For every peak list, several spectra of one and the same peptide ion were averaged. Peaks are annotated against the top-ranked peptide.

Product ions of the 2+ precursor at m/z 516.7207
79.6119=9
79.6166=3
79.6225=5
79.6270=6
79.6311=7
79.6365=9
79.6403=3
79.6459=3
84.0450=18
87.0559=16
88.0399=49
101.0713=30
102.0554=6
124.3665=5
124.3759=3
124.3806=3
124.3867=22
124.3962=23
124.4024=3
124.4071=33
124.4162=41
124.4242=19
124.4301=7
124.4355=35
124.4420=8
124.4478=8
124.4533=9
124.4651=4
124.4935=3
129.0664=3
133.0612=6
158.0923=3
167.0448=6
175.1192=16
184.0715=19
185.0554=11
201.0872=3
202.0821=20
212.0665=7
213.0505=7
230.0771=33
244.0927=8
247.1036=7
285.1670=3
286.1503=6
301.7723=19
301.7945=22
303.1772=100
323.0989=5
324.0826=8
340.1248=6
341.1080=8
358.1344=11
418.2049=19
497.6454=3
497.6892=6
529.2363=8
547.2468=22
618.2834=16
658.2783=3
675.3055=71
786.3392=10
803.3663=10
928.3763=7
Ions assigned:
y1 175.1192
y2 303.1772
y3 418.2049
y4 547.2468
y5 618.2834
y6 675.3055
y7 803.3663
b2 230.0771
b3 358.1344
y1-17 158.0923
y2-18 285.1670
y2-17 286.1503
y4-18 529.2363
y6-17 658.2783
y7-17 786.3392
b2-18 212.0665
b2-17 213.0505
b3-18 340.1248
b3-17 341.1080
a1 87.0559
a2 202.0821
GA internal 129.0664
AE internal 201.0872
DQ internal 244.0927
E-18 immonium 84.0450
D immonium 88.0399
Q immonium 101.0713
E immonium 102.0554
Sequence: NDQGAEDQR 99%
Elemental formula: C38H61N15O19 | Monoisotopic mass: 1031.4268 Da | Explained intensity: 57% | Protein: Chaperone protein ClpB (clpB, P63284) | Location: 150-158 | Taxon: Escherichia coli

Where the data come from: Organism: Escherichia coli. These are HCD spectra.